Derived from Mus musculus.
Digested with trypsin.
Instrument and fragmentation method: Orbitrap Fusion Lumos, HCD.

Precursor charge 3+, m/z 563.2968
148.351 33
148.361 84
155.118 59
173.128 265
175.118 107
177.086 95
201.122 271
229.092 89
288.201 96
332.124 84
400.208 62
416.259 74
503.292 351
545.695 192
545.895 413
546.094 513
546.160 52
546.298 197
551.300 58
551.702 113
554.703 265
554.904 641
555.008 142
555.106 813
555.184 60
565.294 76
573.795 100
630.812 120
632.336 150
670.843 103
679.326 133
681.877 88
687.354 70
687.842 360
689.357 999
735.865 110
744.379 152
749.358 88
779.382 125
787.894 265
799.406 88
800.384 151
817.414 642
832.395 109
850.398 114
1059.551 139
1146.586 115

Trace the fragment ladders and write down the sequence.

Charge 3+ and m/z 563.2968 put the neutral mass of the precursor at 1686.869 Da.

In the y series, reading runs from the C-terminus and begins at water plus a proton (19.018):
y1 175.118: +156.100 = R
y2 288.201: +113.083 = L/I
y3 416.259: +128.058 = Q
y4 503.292: +87.033 = S
y5 632.336: +129.044 = E
y6 689.357: +57.021 = G
y7 817.414: +128.057 = Q
y? 1059.551: +242.137 = tentatively E + L/I, or K + N, order unknown
y? 1146.586: +87.035 = S
Remainder from the last y ion to MH+: 541.29 = a gap, left open

These steps get as far as <gap 541.29>S<gap 242.137>QGESQLR, leaving the gaps open. L is written for L/I.

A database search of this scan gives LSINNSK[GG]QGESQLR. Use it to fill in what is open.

LSINN accounts for the 541.29 gap (calc. 541.286).
K[GG] accounts for the 242.137 gap (calc. 242.138).
The peptide's calculated mass is 1686.865 Da.

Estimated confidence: firm, 99%
Peak annotations:
173.13 a2+
175.12 y1+
201.12 b2+
229.09 int(NN)
288.20 y2+
400.21 y7-H2O++
416.26 y3+
503.29 y4+
573.80 y9++
630.81 y10++
632.34 y5+
679.33 y11-NH3++
687.84 y11++
689.36 y6+
735.87 y12-NH3++
744.38 y12++
779.38 y13-NH3++
787.89 y13++
799.41 y7-H2O+
800.38 y7-NH3+
817.41 y7+
1059.55 y8+
1146.59 y9+